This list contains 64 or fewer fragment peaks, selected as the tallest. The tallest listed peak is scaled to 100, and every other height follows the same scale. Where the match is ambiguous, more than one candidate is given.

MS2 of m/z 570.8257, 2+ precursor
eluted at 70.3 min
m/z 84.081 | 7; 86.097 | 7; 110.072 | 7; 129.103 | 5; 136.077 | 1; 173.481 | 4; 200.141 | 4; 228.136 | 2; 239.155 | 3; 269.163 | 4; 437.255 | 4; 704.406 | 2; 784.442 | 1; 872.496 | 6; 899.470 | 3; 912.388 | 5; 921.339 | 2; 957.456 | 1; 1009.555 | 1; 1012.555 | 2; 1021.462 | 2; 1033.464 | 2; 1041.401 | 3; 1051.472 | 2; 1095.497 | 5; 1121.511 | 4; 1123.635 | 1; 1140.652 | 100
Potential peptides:
1. KLDSFLPAHL, probability 99%
Mods: none
Molecular formula: C54H85N13O14
Monoisotopic mass: 1139.6339 Da
Precursor error: +2.6 ppm
Matched intensity: 76%
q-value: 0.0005
Observed mass: 1139.637 Da
Order not shown by the fragments: S4-L6, P7-A8
Interpreted peaks: 84.081 is Imm-K-NH3, 86.097 is Imm-L/I, 110.072 is Imm-H, 269.163 is y2, 437.255 is y4, 704.406 is b6, 784.442 is y7, 872.496 is b8, 899.470 is y8, 1009.555 is b9, 1012.555 is y9, 1140.652 is prec

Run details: The analysed material came from Homo sapiens. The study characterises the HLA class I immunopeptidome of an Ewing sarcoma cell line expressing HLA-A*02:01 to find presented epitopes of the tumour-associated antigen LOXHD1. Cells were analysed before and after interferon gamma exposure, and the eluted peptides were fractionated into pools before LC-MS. The sample: run type: fraction series; strain: SK-N-MC expressing HLA-A*02:01; material: cells; health: Ewing sarcoma; treatment: untreated; extract: HLA class I peptides (bb7.2 immunoprecipitation); fraction: 9. Enzyme field: none; sample not digested. MS used: Orbitrap Fusion.